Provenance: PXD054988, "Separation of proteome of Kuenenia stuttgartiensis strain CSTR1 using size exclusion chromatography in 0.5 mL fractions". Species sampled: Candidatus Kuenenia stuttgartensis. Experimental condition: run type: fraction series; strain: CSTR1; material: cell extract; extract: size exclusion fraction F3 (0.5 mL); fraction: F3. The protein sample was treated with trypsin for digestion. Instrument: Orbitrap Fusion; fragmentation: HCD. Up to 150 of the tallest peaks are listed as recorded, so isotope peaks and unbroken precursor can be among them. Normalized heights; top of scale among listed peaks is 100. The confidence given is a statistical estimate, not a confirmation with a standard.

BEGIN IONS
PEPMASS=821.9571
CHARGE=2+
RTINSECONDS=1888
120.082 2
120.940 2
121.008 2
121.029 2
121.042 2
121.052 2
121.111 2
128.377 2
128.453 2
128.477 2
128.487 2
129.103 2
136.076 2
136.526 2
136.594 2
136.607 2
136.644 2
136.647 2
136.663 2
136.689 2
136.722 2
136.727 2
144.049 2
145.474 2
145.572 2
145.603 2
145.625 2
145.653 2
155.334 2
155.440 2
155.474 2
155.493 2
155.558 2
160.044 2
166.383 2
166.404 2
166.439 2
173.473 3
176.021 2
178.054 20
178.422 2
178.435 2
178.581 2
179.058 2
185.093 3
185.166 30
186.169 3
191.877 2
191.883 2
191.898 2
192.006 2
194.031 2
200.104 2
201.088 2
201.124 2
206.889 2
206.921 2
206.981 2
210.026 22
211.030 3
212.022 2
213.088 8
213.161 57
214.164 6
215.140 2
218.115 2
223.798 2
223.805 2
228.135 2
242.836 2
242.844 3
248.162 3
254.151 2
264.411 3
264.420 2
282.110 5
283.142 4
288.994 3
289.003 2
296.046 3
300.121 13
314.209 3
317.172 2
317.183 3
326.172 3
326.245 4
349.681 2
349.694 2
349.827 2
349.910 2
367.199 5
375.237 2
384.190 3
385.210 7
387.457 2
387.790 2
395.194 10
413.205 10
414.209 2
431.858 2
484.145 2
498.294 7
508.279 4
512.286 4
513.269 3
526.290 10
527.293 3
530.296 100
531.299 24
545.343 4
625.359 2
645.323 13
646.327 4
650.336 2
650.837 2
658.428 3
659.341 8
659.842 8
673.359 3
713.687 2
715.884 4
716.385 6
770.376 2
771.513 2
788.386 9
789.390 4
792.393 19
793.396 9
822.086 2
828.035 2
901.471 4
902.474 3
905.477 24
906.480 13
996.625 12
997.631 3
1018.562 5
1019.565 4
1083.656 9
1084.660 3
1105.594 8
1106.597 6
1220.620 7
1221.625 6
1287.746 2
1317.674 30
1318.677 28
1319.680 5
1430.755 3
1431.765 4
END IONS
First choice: IVLPDSILFDPGQTK
Confidence: 0.99
Chemical formula: C76H123N17O23 | Monoisotopic mass: 1641.8978 Da | Mass error: +1.1 ppm | Matched intensity: 63% | Protein match: Flagellar motor rotation protein MotB (motB, Q1PWX8) | Cleavage: one end was not made by the enzyme | Order not shown by the fragments: I1-V2, P11-Q13, T14-K15
Peaks accounted for: 120.08 is imm. F, 129.10 is y1-H2O, 185.09 is internal-PD-CO, 185.17 is a2, 186.17 is a2 M+1, 201.12 is internal-SI, 213.09 is internal-PD, 213.16 is b2, 214.16 is b2 M+1, 248.16 is y2, 282.11 is internal-PDS-H2O, 283.14 is internal-PGQ, 300.12 is internal-PDS, 314.21 is internal-SIL, 326.17 is internal-LPD, 326.25 is b3, 384.19 is internal-PGQT, 413.21 is internal-LPDS, 414.21 is internal-LPDS M+1, 512.29 is y5-H2O, 513.27 is y5-NH3, 526.29 is internal-PDSIL, 527.29 is internal-PDSIL M+1, 530.30 is y5, 531.30 is y5 M+1, 625.36 is b6, 645.32 is y6, 646.33 is y6 M+1, 650.34 is y12-H2O(2+), 650.84 is y12-H2O(2+) M+1, 659.34 is y12(2+), 659.84 is y12(2+) M+1, 673.36 is internal-PDSILF, 715.88 is y13(2+), 792.39 is y7, 793.40 is y7 M+1, 905.48 is y8, 906.48 is y8 M+1, 1018.56 is y9, 1019.57 is y9 M+1, 1105.59 is y10, 1106.60 is y10 M+1, 1220.62 is y11, 1221.63 is y11 M+1, 1317.67 is y12, 1318.68 is y12 M+1, 1319.68 is y12 M+2, 1430.76 is y13, 1431.77 is y13 M+1